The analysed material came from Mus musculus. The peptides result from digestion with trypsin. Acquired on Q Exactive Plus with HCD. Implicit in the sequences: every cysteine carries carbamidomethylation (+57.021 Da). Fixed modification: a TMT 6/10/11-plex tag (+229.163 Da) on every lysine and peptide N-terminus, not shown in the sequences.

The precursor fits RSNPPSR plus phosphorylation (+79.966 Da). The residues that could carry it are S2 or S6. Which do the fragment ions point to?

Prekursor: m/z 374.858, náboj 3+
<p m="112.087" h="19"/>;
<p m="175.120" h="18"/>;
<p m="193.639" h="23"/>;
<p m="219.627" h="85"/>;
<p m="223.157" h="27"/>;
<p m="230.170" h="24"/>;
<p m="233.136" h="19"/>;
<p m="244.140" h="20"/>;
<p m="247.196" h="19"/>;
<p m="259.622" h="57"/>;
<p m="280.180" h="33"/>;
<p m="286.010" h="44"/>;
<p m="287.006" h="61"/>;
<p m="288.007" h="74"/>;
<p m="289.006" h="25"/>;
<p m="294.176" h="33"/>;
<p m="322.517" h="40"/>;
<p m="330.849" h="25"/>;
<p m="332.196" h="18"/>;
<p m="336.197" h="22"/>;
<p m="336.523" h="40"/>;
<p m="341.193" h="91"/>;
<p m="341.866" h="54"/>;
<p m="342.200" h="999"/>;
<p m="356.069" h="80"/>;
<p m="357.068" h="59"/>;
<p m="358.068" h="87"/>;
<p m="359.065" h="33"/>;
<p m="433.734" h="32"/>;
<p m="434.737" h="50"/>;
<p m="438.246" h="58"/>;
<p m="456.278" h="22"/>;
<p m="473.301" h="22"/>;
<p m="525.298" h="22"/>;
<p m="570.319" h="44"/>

The modified residue is S6: RSNPPS[+79.9663]R. Putting the modification on S6 matches b3 2+ at 294.176 and b2 at 473.301; putting it on S2 does not.

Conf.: near certain, 99%
Fragment assignments: imm(R-NH3) at 112.087, y1 at 175.120, b1 2+ at 193.639, y4-H3PO4 2+ at 219.627, cleaved tag at 230.170, y2-H3PO4 at 244.140, b3 2+ at 294.176, y3-H3PO4 at 341.193, precursor-H3PO4 3+ at 342.200, y4-H3PO4 at 438.246, b2-NH3 at 456.278, b2 at 473.301, b3-NH3 at 570.319